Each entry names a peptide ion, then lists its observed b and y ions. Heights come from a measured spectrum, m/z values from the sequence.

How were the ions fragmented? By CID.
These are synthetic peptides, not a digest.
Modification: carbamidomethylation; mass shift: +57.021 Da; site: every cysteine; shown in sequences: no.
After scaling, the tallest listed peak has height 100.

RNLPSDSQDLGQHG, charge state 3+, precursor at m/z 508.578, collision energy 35
[213.098,10] (y(2))|[256.135,5] (y(5)(2+))|
[271.151,2] (b(2))|[313.648,9] (y(6)(2+))|
[341.157,9] (y(3))|[342.177,9] (b(6)(2+))|
[377.678,11] (y(7)(2+))|[384.235,42] (b(3))|
[385.693,36] (b(7)(2+))|[398.178,100] (y(4))|
[421.194,21] (y(8)(2+))|[449.723,40] (b(8)(2+))|
[478.707,18] (y(9)(2+))|[481.288,12] (b(4))|
[511.262,2] (y(5))|[522.223,2] (y(10)(2+))|
[563.778,98] (b(10)(2+))|[568.320,9] (b(5))|
[570.749,18] (y(11)(2+))|[592.289,15] (b(11)(2+))|
[626.289,58] (y(6))|[627.291,25] (y(12)(2+))|
[656.318,23] (b(12)(2+))|[683.347,22] (b(6))|
[684.313,8] (y(13)(2+))|[754.348,10] (y(7))|
[770.379,13] (b(7))|[841.380,2] (y(8))|
[898.438,2] (b(8))|[1013.465,5] (b(9))

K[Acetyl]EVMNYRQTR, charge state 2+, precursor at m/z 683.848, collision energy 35
[276.167,5] (y(2))|[300.155,16] (b(2))|
[322.657,2] (b(5)(2+))|[399.224,30] (b(3))|
[404.225,12] (y(3))|[419.220,2] (y(6)(2+))|
[482.239,2] (b(7)(2+))|[484.740,6] (y(7)(2+))|
[530.264,7] (b(4))|[534.274,100] (y(8)(2+))|
[546.269,3] (b(8)(2+))|[560.326,4] (y(4))|
[596.793,3] (b(9)(2+))|[598.796,7] (y(9)(2+))|
[644.307,5] (b(5))|[723.390,4] (y(5))|
[807.371,4] (b(6))|[837.433,3] (y(6))|
[963.472,15] (b(7))|[968.473,3] (y(7))|
[1067.542,1] (y(8))|[1091.530,6] (b(8))|
[1192.578,16] (b(9))

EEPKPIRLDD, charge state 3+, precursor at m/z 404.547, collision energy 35
[134.045,3] (y(1))|[249.072,3] (y(2))|
[356.145,1] (b(3))|[362.156,3] (y(3))|
[364.701,8] (y(6)(2+))|[428.748,9] (y(7)(2+))|
[477.274,100] (y(8)(2+))|[518.257,3] (y(4))|
[728.394,1] (y(6))

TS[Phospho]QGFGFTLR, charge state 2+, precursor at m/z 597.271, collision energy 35
[175.119,19] (y(1))|[269.053,23] (b(2))|
[288.203,32] (y(2))|[297.174,3] (y(5)(2+))|
[370.708,4] (y(6)(2+))|[389.251,100] (y(3))|
[397.112,10] (b(3))|[399.219,11] (y(7)(2+))|
[454.133,36] (b(4))|[463.248,40] (y(8)(2+))|
[536.319,29] (y(4))|[546.747,13] (y(9)(2+))|
[593.341,29] (y(5))|[658.223,8] (b(6))|
[740.409,39] (y(6))|[797.430,85] (y(7))|
[805.292,16] (b(7))|[906.339,6] (b(8))|
[925.489,36] (y(8))|[1019.423,8] (b(9))

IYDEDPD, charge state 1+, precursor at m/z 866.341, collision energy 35
[277.155,2] (b(2))|[346.124,4] (y(3))|
[392.182,5] (b(3))|[475.167,2] (y(4))|
[521.224,5] (b(4))|[590.194,5] (y(5))|
[636.251,100] (b(5))|[733.304,6] (b(6))|
[753.257,1] (y(6))

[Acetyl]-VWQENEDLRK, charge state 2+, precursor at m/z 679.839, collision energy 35
[303.214,4] (y(2))|[328.166,4] (b(2))|
[416.298,26] (y(3))|[452.230,1] (y(7)(2+))|
[456.224,2] (b(3))|[516.259,9] (y(8)(2+))|
[531.325,11] (y(4))|[585.267,5] (b(4))|
[609.299,100] (y(9)(2+))|[660.367,7] (y(5))|
[774.410,33] (y(6))|[828.352,4] (b(6))|
[903.453,42] (y(7))|[1031.512,15] (y(8))|
[1212.564,7] (b(9))|[1217.591,3] (y(9))

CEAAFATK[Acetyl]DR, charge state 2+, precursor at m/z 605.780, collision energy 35
[175.119,2] (y(1))|[290.081,30] (b(2))|
[316.672,2] (y(5)(2+))|[361.118,52] (b(3))|
[390.206,2] (y(6)(2+))|[432.155,36] (b(4))|
[460.251,21] (y(3))|[461.210,3] (b(8)(2+))|
[518.724,2] (b(9)(2+))|[561.299,59] (y(4))|
[579.223,37] (b(5))|[632.336,82] (y(5))|
[650.260,18] (b(6))|[751.308,9] (b(7))|
[779.405,100] (y(6))|[850.442,47] (y(7))|
[921.479,60] (y(8))|[1036.440,7] (b(9))

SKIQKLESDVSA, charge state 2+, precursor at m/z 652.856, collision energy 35
[216.134,17] (b(2))|[276.155,8] (y(3))|
[329.218,14] (b(3))|[349.732,2] (b(6)(2+))|
[391.182,5] (y(4))|[414.253,2] (b(7)(2+))|
[424.722,2] (y(8)(2+))|[457.277,26] (b(4))|
[478.214,18] (y(5))|[515.282,34] (b(9)(2+))|
[545.293,11] (y(10)(2+))|[564.817,91] (b(10)(2+))|
[585.372,44] (b(5))|[607.257,18] (y(6))|
[608.333,100] (b(11)(2+))|[609.340,20] (y(11)(2+))|
[698.456,28] (b(6))|[720.341,13] (y(7))|
[827.499,51] (b(7))|[848.436,26] (y(8))|
[914.531,23] (b(8))|[976.495,22] (y(9))|
[1029.557,34] (b(9))|[1089.579,45] (y(10))|
[1128.626,28] (b(10))

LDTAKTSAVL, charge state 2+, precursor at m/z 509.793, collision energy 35
[229.118,19] (b(2))|[231.170,9] (y(2))|
[330.166,6] (b(3))|[359.193,6] (b(7)(2+))|
[394.711,3] (b(8)(2+))|[395.737,9] (y(8)(2+))|
[401.203,9] (b(4))|[444.245,88] (b(9)(2+))|
[490.287,3] (y(5))|[529.298,6] (b(5))|
[618.382,12] (y(6))|[630.346,3] (b(6))|
[689.419,12] (y(7))|[717.378,6] (b(7))|
[788.415,34] (b(8))|[790.467,50] (y(8))|
[887.483,100] (b(9))